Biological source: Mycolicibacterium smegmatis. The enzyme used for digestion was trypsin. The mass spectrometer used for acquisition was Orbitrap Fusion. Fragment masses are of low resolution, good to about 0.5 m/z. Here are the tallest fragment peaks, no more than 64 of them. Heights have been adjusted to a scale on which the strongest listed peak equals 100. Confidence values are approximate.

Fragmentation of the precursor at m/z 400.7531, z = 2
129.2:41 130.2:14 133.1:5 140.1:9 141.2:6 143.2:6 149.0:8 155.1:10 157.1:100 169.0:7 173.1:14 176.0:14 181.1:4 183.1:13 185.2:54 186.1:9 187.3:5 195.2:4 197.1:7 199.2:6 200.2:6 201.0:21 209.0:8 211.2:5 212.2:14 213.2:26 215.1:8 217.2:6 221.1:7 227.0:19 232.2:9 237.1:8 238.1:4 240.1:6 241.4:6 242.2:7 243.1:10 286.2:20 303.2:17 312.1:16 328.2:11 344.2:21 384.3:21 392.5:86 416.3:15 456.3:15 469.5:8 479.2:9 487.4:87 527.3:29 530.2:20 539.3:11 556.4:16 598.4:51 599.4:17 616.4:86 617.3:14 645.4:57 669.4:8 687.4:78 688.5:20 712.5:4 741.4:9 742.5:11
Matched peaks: y2 = 303.2; y3 = 416.3; y4 = 487.4; y5 = 616.4; y6 = 687.4; y6^2 = 344.2; b2 = 185.2; y6-18 = 669.4; a2 or y1-18 = 157.1; a3 or y2-17 = 286.2; y5+i = 617.3; y6+i = 688.5
Rank 1: LAEALKR, probability 0.85; else IAEALKR, probability 0.15
Leucine and isoleucine cannot be told apart here.
Calculated mass: 799.4916 Da
Precursor mass error: +0.1 ppm
Matched intensity: 41%
Backbone bonds with an ion: 5 of 6
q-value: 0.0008
Stretches of unproven order: K6-R7